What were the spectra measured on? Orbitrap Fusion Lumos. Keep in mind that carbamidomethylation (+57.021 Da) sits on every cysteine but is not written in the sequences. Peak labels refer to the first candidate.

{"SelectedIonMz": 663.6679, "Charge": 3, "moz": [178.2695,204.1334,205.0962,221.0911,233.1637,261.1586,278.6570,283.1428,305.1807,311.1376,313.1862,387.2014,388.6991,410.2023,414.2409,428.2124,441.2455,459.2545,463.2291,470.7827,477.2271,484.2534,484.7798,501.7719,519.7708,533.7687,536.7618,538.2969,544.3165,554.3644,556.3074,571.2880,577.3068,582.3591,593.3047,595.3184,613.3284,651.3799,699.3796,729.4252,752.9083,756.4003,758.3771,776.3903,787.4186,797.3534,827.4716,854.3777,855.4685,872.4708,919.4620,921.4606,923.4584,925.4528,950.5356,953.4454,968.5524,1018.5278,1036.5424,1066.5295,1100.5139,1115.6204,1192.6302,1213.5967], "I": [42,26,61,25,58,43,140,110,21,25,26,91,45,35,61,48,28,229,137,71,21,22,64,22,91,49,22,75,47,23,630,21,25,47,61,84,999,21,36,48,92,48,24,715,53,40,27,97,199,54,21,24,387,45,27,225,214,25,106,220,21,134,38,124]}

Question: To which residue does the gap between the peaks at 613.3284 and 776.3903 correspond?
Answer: A difference of 163.0619 is observed; it matches tyrosine (Y), residue mass 163.0633.

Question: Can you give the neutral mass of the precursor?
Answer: M = (m/z − 1.00728) × 3 = 1987.982 Da.

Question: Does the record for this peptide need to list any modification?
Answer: Yes, the peptide is modified: phosphorylation on S4.

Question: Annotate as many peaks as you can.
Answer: 204.1334 y2 +GK; 305.1807 y3 +T; 459.2545 y5 +PG; 556.3074 y6 +P; 278.6570 y6^2; 613.3284 y7 +G; 776.3903 y8 +Y; 388.6991 y8^2; 923.4584 y9 +F; 1036.5424 y10 +L; 1192.6302 y12 +GV; 752.9083 y15^2 +PSK; 921.4606 y18^2 +GLS(+79.97); 205.0962 b2 +FG; 797.3534 b7; 854.3777 b8 +G; 953.4454 b9 +V; 477.2271 b9^2; 1066.5295 b10 +L; 533.7687 b10^2; 1213.5967 b11 +F; 441.2455 y5-H2O; 538.2969 y6-H2O; 595.3184 y7-H2O; 758.3771 y8-H2O; 1018.5278 y10-H2O; 787.4186 y16-H3PO4^2; 872.4708 y18-H3PO4^2; 387.2014 b4-H3PO4; 484.2534 b5-H3PO4; 571.2880 b6-H3PO4; 699.3796 b7-H3PO4; 756.4003 b8-H3PO4; 855.4685 b9-H3PO4; 968.5524 b10-H3PO4; 484.7798 b10-H3PO4^2; 1115.6204 b11-H3PO4; 925.4528 a9; 221.0911 int YG; 233.1637 int LF-CO; 261.1586 int LF; 283.1428 int FY-CO; 311.1376 int FY; 313.1862 int PSK; 410.2023 int PPGTG; 582.3591 int PSKGVL

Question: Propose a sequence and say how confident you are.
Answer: FGLS(+79.97)PSKGVLFYGPPGTGK
Confidence: 0.99

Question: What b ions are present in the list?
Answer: b2, b7, b8, b9, b10 and b11.

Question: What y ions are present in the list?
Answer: y2, y3, y5, y6, y7, y8, y9, y10, y12, y15 and y18.

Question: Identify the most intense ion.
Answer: m/z 613.3284: y7, the last 7 residues (GPPGTGK), charge 1+.